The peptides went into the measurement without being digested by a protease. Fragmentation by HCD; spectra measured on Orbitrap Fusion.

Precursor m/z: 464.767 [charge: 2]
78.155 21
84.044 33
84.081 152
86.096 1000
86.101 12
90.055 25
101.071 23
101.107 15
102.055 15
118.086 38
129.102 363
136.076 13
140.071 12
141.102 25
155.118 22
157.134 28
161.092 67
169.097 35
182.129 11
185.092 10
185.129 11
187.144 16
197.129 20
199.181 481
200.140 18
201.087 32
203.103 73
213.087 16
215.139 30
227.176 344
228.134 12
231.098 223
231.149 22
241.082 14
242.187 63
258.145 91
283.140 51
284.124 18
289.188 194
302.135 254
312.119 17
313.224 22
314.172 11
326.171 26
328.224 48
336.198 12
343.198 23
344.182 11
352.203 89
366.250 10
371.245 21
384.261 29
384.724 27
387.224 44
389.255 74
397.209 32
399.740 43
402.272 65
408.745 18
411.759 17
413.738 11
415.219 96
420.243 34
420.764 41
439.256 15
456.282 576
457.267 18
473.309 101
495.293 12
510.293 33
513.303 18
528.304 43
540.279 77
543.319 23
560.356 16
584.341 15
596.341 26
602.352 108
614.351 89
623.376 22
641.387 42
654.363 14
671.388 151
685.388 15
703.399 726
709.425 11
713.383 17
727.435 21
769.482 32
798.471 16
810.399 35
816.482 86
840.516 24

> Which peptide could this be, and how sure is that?
1. KLFPGQPAA - very strong

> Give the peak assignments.
y1 +A	90.055
y2 +A	161.092
y3 +P	258.145
y6 +PGQ	540.279
b2 +KL	242.187
b3 +F	389.255
b6 +PGQ	671.388
b6++	336.198
b7++ +P	384.724
b8++ +A	420.243
b3-H2O	371.245
b6-NH3	654.363
a1	101.107
int(PGQ)	283.140
immonium Q-NH3	84.044
immonium K-NH3	84.081
immonium L/I	86.096
immonium Q	101.071
Likely co-fragmented peptide: ILTEAIKAA [z=2] - b2 227.176, y3 289.188, b3 328.224, y4 402.272, b4 457.267, y5 473.309, b5 528.304, y6 602.352, b6 641.387, y7 703.399, b7 769.482, y8 816.482, b8 840.516